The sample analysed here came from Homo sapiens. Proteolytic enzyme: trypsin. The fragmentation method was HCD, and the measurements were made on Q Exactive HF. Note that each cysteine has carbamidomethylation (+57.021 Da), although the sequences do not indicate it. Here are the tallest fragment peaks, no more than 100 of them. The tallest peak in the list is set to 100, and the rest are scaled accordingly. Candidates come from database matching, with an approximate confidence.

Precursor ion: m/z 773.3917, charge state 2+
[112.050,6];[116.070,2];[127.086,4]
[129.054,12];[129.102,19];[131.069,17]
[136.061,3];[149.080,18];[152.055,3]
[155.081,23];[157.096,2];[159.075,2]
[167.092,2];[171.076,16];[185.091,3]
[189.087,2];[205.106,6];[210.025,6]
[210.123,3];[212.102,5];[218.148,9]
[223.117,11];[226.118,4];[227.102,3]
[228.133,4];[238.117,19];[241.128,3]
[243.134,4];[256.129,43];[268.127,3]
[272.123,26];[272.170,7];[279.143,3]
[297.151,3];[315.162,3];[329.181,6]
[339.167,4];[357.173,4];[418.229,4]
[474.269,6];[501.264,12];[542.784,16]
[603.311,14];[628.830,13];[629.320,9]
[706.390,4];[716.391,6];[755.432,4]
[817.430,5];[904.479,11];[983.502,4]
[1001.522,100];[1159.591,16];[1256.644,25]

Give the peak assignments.
internal PG-CO: 127.086
internal PG: 155.081
internal PS-CO: 157.096
internal GT: 159.075
b2-H2O: 171.076
internal PS: 185.091
b2: 189.087
internal TPG-H2O: 238.117
internal IE: 243.134
internal TPG: 256.129
b3-H2O: 272.123
y2: 272.170
internal TTPG: 357.173
y4: 474.269
y9^2+: 501.264
y10-H2O^2+: 542.784
y5: 603.311
y12^2+: 628.830
y6: 716.391
y7: 817.430
y8: 904.479
y9-H2O: 983.502
y9: 1001.522
y11: 1159.591
y12: 1256.644

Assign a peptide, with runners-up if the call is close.
STTPGTPSTIETTPR (high, 99%)

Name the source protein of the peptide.
Protein CBFA2T1 (RUNX1T1, Q06455), residues 590 to 604.